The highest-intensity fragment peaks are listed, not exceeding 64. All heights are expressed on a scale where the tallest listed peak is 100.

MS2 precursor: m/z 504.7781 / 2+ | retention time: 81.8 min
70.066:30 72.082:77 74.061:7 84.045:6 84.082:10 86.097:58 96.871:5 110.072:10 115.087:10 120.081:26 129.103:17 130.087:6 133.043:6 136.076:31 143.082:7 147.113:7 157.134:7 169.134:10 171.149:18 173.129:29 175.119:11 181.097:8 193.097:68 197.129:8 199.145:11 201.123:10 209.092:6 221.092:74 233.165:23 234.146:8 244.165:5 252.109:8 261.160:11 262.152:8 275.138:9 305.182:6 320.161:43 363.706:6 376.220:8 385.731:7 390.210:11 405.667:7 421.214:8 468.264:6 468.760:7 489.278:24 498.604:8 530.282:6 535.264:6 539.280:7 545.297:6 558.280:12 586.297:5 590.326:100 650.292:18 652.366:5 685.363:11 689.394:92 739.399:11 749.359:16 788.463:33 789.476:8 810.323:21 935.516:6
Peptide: GYVVTVQSR
Reliability: confident, 99%
Alternatives: none found
Modified residues: none
Theoretical neutral mass: 1007.5400 Da
Share of listed intensity explained: 57%
Cleavages seen: 7 of 8
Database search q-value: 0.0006
Ion assignments: 590.326 = y5; 689.394 = y6; 72.082 = imm(V); 221.092 = b2; 193.097 = a2; 320.161 = b3; 788.463 = y7; 136.076 = imm(Y); 173.129 = internal VT-CO; 489.278 = y4; 171.149 = internal VV-CO; 175.119 = y1; 199.145 = internal VV; 390.210 = y3; 201.123 = internal VT; 262.152 = y2; 385.731 = y7-H2O(2+); 74.061 = imm(T); 84.045 = imm(Q-NH3)
Probably co-isolated: QPVNHPVSLYAASK/3 at m/z 504.27, with 147.113 = y1; 234.146 = y2; 305.182 = y3; 376.220 = y4; 539.280 = y5; 652.366 = y6; 739.399 = y7; 935.516 = y9

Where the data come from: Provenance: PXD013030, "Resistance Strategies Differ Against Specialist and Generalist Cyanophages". Protease: trypsin. The measurements used Q Exactive as the mass spectrometer and HCD for fragmentation.